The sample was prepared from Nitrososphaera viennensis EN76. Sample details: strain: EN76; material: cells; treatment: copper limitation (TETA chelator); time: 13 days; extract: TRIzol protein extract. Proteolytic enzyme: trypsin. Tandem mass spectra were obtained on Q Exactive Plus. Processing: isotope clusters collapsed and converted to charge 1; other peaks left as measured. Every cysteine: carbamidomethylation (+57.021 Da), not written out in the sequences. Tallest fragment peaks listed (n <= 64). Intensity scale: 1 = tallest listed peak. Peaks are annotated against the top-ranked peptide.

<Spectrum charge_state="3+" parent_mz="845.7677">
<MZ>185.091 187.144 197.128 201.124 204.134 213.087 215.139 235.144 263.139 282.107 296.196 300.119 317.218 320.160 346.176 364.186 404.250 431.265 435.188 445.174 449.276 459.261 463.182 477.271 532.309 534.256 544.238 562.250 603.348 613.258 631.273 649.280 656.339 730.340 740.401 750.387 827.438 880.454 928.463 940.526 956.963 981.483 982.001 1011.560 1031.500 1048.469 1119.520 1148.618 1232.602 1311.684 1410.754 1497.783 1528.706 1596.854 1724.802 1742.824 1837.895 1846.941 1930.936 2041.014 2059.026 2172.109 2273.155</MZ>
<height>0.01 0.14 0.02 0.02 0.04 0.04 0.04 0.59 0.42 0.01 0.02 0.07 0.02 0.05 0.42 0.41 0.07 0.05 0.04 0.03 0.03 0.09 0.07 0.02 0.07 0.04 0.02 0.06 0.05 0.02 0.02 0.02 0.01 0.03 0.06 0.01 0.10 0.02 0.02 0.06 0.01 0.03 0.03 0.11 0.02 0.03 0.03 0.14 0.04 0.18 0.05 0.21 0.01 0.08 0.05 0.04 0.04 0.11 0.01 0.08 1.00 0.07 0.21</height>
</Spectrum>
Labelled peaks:
  185.091 internal PD-CO
  187.144 internal TL-CO
  197.128 internal TL-H2O
  201.124 internal VT
  204.134 y2
  213.087 internal PD
  215.139 internal TL
  235.144 a2
  263.139 b2
  282.107 internal PDS-H2O
  300.119 internal PDS
  317.218 y3
  346.176 b3-H2O
  364.186 b3
  404.250 y4
  449.276 a4
  459.261 b4-H2O
  463.182 internal PDSY
  477.271 b4
  532.309 y6
  562.250 internal PDSYV
  603.348 y7
  649.280 internal PDSYVS
  656.339 y13²⁺
  740.401 y8
  827.438 y9
  880.454 y17²⁺
  940.526 y10
  981.483 y19²⁺
  1011.560 y11
  1148.618 y12
  1311.684 y13
  1410.754 y14
  1497.783 y15
  1596.854 y16
  1846.941 y18
  2041.014 y20-H2O
  2059.026 y20
  2172.109 y21
  2273.155 y22
Candidate: YVTLPDSYVSVYHALSHAGASIGK
Match probability: 99%
Calculated monoisotopic mass: 2534.2805 Da
Bond coverage: 20 of 23
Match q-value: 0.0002
Protein: CTP synthase (pyrG, A0A060HNG8)
Location: 308-331
Protein's organism: Nitrososphaera viennensis
Stretches of unproven order: Y1-V2, G19-A20, G23-K24